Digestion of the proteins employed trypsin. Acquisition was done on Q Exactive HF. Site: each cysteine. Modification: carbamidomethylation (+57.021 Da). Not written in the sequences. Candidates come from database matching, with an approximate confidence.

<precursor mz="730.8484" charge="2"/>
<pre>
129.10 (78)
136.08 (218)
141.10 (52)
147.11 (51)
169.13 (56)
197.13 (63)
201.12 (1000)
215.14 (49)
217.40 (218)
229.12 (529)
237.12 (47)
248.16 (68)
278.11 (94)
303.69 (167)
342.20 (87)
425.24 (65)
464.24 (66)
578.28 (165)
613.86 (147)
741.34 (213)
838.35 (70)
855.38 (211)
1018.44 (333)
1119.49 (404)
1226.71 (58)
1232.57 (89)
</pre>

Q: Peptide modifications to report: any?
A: No modifications to list.

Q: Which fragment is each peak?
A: a2 (201.12) | b2 (229.12) | y9 (1119.49) | y8 (1018.44) | imm(Y) (136.08) | y6 (741.34) | y7 (855.38) | y5 (578.28) | int. YN (278.11) | y10 (1232.57) | b3 (342.20) | y1-H2O (129.10) | y7-NH3 (838.35) | y2 (248.16) | y4 (464.24) | b4-H2O (425.24) | int. LT-H2O (197.13) | y1 (147.11) | int. LT (215.14)

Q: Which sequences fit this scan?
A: {"DILTYNYNSETK": 0.99}